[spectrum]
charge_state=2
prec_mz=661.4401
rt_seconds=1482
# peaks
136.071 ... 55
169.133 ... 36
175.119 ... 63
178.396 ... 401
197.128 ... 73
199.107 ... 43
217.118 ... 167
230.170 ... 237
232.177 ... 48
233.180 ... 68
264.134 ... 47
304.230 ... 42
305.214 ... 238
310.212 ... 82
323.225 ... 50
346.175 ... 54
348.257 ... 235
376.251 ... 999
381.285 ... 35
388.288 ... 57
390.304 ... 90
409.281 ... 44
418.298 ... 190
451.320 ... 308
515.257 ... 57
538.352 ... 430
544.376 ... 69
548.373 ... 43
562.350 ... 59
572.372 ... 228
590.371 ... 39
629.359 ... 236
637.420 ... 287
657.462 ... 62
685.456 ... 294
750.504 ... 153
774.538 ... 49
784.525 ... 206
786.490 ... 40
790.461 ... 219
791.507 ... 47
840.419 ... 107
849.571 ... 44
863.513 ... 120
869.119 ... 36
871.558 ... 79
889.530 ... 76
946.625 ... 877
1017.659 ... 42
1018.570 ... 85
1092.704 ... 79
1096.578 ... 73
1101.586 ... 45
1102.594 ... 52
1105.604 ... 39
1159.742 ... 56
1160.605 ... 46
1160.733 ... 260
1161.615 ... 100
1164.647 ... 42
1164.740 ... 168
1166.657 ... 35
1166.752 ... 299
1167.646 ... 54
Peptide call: [TMTpro]-APVLVSK[TMTpro] (prob. 99%)
Mods: a TMTpro tag on the N-terminus and a TMTpro tag on K7
Chemical formula: C49[13C]14H110N10[15N]4O15
Monoisotopic mass: 1320.8626 Da
Intensity explained: 53%
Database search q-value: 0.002
Observed mass: 1320.866 Da
Marked peaks: 169.133: internal PV-CO, 197.128: internal PV, 305.214: tag ion, 310.212: internal PVL, 348.257: a(1), 376.251: b(1), 409.281: internal PVLV, 451.320: y(1), 538.352: y(2), 544.376: a(3), 572.372: b(3), 637.420: y(3), 657.462: a(4), 685.456: b(4), 750.504: y(4), 784.525: b(5), 849.571: y(5), 871.558: b(6), 946.625: y(6)

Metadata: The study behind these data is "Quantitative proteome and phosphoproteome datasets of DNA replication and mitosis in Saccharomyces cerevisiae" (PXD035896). This sample is of Saccharomyces cerevisiae origin. Cells harvested by centrifugation, rinsed with 20% TCA, digested, TMT-labelled and multiplexed; proteome and phosphopeptide-enriched fractions analysed on Orbitrap Fusion Lumos and Orbitrap Eclipse. Conditions of this sample: strain: W303; material: cells; genotype: wild type; medium: YEPD (yeast extract, peptone, glucose); method: TMT isobaric labelling. Cleavage enzyme: trypsin. Note that fragmentation was by HCD.